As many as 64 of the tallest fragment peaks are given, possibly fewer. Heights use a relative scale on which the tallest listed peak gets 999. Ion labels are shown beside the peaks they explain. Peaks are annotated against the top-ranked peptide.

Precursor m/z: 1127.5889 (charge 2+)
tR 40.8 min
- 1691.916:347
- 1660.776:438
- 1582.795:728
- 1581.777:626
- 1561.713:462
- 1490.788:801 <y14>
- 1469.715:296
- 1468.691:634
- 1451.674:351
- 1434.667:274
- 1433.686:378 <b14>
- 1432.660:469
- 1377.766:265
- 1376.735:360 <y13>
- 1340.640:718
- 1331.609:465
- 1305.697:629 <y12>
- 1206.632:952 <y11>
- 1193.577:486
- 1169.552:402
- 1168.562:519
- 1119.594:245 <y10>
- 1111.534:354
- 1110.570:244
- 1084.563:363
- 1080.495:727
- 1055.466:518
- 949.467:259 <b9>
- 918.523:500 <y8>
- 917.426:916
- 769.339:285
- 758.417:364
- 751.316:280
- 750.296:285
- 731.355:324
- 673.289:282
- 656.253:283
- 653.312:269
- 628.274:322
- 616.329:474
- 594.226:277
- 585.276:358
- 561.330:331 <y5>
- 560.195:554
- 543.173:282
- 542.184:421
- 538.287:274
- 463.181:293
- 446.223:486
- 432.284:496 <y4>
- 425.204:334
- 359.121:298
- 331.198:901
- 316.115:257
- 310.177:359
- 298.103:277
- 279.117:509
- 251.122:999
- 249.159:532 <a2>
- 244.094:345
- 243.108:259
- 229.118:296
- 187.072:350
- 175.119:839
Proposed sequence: YITGESINAVSNSPFLEALTK (probable)
Elemental formula: C101H160N24O34 | Monoisotopic mass: 2253.1529 Da | Share of listed intensity explained: 19% | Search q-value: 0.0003 | Measured neutral mass: 2253.163 Da | Stretches of unproven order: Y1-I7, N12-S13, F15-L16, A18-K21

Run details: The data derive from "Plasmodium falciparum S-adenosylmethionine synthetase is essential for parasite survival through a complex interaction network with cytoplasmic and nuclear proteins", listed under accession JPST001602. Protease for the digest: trypsin. Ion dissociation was performed by HCD.